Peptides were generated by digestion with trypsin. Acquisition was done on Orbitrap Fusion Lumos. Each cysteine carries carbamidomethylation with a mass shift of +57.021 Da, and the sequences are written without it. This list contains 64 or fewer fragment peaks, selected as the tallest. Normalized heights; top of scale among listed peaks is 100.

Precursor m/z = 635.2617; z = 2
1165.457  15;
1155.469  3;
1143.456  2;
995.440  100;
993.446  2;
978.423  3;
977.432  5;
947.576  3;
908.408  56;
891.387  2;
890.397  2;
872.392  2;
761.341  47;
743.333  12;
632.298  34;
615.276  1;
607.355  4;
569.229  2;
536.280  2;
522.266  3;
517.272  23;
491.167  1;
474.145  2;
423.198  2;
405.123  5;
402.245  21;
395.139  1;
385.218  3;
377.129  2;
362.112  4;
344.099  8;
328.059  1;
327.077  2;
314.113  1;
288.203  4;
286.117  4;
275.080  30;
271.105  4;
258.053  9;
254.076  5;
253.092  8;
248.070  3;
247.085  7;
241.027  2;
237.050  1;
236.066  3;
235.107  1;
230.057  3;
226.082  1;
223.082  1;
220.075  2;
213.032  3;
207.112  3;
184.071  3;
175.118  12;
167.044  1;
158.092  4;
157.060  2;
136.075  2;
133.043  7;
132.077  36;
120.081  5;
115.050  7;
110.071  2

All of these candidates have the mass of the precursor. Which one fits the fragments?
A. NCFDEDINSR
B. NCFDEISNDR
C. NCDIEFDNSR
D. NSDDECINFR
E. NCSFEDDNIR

E fits best. Matching the b and y ions to the spectrum gives 4 for A, 4 for B, 4 for C, 2 for D and 11 for E.

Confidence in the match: near certain
Peaks accounted for: 120.08 [imm. F], 133.04 [imm. C(cam)], 158.09 [y1-NH3], 175.12 [y1], 207.11 [int. SF-CO], 220.08 [int. CS-CO], 230.06 [int. CS-H2O], 235.11 [int. SF], 247.09 [a2], 248.07 [int. CS], 258.05 [b2-NH3], 275.08 [b2], 288.20 [y2], 344.10 [b3-H2O], 362.11 [b3], 377.13 [int. CSF-H2O], 385.22 [y3-NH3], 395.14 [int. CSF], 402.25 [y3], 474.15 [int. EDDN], 491.17 [b4-H2O], 517.27 [y4], 569.23 [y9-H2O²⁺], 615.28 [y5-NH3], 632.30 [y5], 743.33 [y6-H2O], 761.34 [y6], 890.40 [y7-H2O], 891.39 [y7-NH3], 908.41 [y7], 977.43 [y8-H2O], 978.42 [y8-NH3], 995.44 [y8], 1155.47 [y9]